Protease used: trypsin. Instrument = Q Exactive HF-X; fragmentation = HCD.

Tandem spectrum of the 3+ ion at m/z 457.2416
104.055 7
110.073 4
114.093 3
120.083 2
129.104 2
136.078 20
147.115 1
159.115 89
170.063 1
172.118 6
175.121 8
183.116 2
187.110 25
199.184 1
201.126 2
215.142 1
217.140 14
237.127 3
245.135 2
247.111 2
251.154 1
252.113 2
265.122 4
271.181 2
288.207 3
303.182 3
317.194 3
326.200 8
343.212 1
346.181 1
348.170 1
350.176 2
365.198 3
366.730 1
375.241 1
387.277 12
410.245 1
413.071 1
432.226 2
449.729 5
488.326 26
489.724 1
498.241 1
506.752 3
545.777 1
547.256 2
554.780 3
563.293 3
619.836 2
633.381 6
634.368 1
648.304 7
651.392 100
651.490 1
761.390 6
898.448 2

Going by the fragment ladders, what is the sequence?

The precursor ion (m/z 457.2416, charge 3+) has a neutral mass of 1368.703 Da.

y-ion ladder, read starting at the C-terminus, from H2O plus a proton (19.018):
y1 175.121: +156.103 = R
y2 303.182: +128.061 = Q
y3 432.226: +129.044 = E
y4 547.256: +115.030 = D
y5 648.304: +101.048 = T
y6 761.390: +113.086 = L/I
y7 898.448: +137.058 = H
MH+ minus the last y ion: 471.26 = a gap of unknown composition

What the steps support is [471.26]HLTDEQR; they leave the rest open. Mass does not tell L from I, so L stands for either.

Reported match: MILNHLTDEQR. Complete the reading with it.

471.26: MILN, 471.252 by calculation
Its calculated mass is 1368.682 Da, and the precursor gives 1368.703.

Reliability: 99%
Labelled peaks:
ion	m/z
imm M	104.055
imm H	110.073
y1	175.121
a2	217.140
b2	245.135
y2	303.182
y3	432.226
y7++	449.729
y8-NH3++	498.241
y8++	506.752
y4	547.256
y9-NH3++	554.780
y9++	563.293
y10++	619.836
y5	648.304
y6	761.390
y7	898.448